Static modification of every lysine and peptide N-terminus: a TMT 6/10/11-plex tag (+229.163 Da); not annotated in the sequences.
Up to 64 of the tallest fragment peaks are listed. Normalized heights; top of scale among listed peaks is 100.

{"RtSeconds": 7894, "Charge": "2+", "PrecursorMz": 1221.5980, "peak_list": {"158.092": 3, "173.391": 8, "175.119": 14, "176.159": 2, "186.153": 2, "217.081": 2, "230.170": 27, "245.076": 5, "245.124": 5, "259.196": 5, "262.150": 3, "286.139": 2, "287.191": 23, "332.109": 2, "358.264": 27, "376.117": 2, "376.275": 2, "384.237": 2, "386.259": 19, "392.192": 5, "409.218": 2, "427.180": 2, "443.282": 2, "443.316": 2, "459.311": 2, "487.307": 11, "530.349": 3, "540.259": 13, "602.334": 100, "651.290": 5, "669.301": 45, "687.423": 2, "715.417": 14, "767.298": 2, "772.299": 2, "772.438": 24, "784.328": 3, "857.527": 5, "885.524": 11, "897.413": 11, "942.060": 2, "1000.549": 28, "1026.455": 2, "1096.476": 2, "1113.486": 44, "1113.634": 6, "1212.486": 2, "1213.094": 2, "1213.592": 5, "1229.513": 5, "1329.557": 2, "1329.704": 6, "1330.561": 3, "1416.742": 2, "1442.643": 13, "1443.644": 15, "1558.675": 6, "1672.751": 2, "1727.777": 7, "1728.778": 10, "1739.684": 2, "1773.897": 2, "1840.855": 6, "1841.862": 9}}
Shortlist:
1. GVTDIGLDLTDSEIDEMFSR | 0.99
Formula: C101[13C]4H169N24[15N]O39S
Calculated monoisotopic mass: 2441.1835 Da
Mass error: -0.8 ppm
Matched intensity: 92%
Protein: MIP06012p (CG10135, Q9VG26)
Measured neutral mass: 2441.181 Da
Order taken from the database: T10-D11
Peaks accounted for: 602.334 = b4; 669.301 = y5; 1113.486 = y9; 1000.549 = b8; 230.170 = whole tag; 358.264 = a2; 772.438 = b6; 287.191 = b1; 386.259 = b2; 1443.644 = y12+i; 175.119 = y1; 715.417 = b5; 1442.643 = y12; 540.259 = y4; 487.307 = b3; 885.524 = b7; 897.413 = y7; 1728.778 = y15+i; 1841.862 = y16+i; 1727.777 = y15; 1113.634 = b9; 1329.704 = b11; 1840.855 = y16; 651.290 = y5-18; 857.527 = a7; 259.196 = a1; 245.124 = y2-17; 392.192 = y3-17; 1213.592 = parent-17^2+i; 245.076 = int DE; 784.328 = y6; 1330.561 = y11+i; 158.092 = y1-17; 262.150 = y2; 409.218 = y3; 687.423 = a5; 1773.897 = b15; 459.311 = a3; 1213.094 = parent-17^2; 1026.455 = y8; 217.081 = int TD; 286.139 = int DIG; 1329.557 = y11; 376.117 = int DEM; 767.298 = y6-17; 332.109 = int DSE; 1416.742 = b12

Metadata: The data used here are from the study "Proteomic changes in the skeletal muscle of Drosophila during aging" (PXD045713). This one is from Drosophila melanogaster. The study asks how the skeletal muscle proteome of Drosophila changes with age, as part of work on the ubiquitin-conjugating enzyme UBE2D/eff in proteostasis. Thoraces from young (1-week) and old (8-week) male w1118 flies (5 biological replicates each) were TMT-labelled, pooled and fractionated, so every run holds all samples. Sample details: run type: fraction series; strain: w1118; material: thorax (skeletal muscle), male; mixed conditions: age 1 week and 8 weeks; fraction: 9. Protease used: trypsin. Data were collected with HCD fragmentation on Orbitrap Fusion.